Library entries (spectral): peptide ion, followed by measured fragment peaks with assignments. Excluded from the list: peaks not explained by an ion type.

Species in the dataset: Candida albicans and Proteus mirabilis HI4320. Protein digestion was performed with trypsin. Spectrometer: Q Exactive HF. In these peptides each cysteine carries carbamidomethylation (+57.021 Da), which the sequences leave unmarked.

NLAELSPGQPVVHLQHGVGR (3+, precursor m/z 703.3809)
169.134:12 <internal PV-CO>
175.119:21 <y1>
197.129:15 <internal PV>
200.139:100 <a2>
201.086:20 <internal AE>
211.108:17 <b2-NH3>
228.134:77 <b2>
282.145:14 <b3-NH3>
283.140:54 <internal PGQ>
299.172:39 <b3>
314.171:13 <internal LAE>
370.172:15 <internal SPGQ>
388.230:20 <y4>
428.213:15 <b4>
525.293:22 <y5>
653.346:16 <y6>
766.437:23 <y7>
903.490:39 <y8>
1002.561:28 <y9>
1198.681:55 <y11>
Estimated probability: 0.99

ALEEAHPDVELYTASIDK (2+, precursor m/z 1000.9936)
129.102:31 <y1-H2O>
130.086:31 <y1-NH3>
136.075:53 <imm(Y)>
147.113:47 <y1>
157.133:42 <a2>
181.108:18 <internal AH-CO>
185.128:46 <b2>
209.104:23 <internal AH>
213.087:19 <internal PD>
243.135:18 <internal LE>
244.129:14 <y2-H2O>
259.092:21 <internal EE>
262.139:100 <y2>
312.117:15 <internal EEA-H2O>
312.155:19 <internal PDV>
314.170:24 <b3>
330.128:27 <internal EEA>
375.223:28 <y3>
441.197:37 <internal PDVE>
443.213:34 <b4>
462.255:53 <y4>
486.254:15 <a5>
514.250:27 <b5>
533.292:30 <y5>
554.281:33 <internal PDVEL>
623.313:84 <a6>
634.341:40 <y6>
651.308:89 <b6>
717.343:21 <internal PDVELY>
797.400:25 <y7>
863.389:17 <b8>
910.488:15 <y8>
962.456:15 <b9>
1091.499:41 <b10>
1204.580:45 <b11>
1350.676:69 <y12>
1367.648:17 <b12>
Estimated probability: 0.99

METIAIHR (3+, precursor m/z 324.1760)
158.093:20 <y1-NH3>
175.119:100 <y1>
187.144:89 <internal TI-CO>
215.138:14 <internal TI>
233.095:22 <a2>
295.151:24 <y2-NH3>
312.175:65 <y2>
425.261:51 <y3>
479.276:13 <y4-NH3>
496.300:100 <y4>
609.385:25 <y5>
Estimated probability: 0.98

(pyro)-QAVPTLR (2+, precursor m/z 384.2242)
155.082:21 <a2>
171.112:22 <internal AV>
175.119:62 <y1>
288.205:23 <y2>
389.250:75 <y3>
486.303:100 <y4>
Estimated probability: 0.99